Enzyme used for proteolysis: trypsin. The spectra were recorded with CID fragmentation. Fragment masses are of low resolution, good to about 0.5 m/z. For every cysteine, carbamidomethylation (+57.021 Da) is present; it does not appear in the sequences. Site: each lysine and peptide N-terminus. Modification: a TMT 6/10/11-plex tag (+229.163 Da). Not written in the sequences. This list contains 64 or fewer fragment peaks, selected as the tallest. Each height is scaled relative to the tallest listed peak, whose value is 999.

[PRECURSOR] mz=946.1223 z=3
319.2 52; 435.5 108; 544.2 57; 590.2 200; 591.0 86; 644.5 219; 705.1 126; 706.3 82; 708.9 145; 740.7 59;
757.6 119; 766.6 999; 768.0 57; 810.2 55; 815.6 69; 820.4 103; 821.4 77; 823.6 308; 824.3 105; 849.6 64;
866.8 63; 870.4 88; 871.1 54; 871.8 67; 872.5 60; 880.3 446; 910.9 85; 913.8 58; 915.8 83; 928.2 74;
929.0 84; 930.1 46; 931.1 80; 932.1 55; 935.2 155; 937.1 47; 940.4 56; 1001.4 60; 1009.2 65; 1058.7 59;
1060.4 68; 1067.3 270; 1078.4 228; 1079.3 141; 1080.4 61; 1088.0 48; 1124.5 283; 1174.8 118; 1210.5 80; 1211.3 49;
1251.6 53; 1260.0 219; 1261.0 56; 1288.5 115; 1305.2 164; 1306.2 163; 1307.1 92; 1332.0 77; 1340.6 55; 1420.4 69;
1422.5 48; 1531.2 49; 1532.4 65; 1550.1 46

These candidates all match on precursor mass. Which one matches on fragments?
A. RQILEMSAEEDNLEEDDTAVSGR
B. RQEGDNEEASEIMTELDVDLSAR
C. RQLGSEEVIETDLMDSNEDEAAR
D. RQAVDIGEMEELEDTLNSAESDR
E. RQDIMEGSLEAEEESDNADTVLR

Answer: A
Count of matched b and y ions: 23 for A, 5 for B, 3 for C, 1 for D and 3 for E.

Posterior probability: 99%
Peaks accounted for: y3 (319.2), y6 (590.2), y7 (705.1), y8 (820.4), y10 (1078.4), y13 (1420.4), b5++ (435.5), b7++ (544.2), b10++ (708.9), b11++ (766.6), b12++ (823.6), b13++ (880.3), b17++ (1124.5), b18++ (1174.8), b19++ (1210.5), b20++ (1260.0), y10-H2O (1060.4), y12-NH3 (1288.5), b9++ or y12-H2O++ (644.5), b11-H2O++ or b11-NH3++ (757.6), y6 iso1 (591.0), y10 iso1 (1079.3)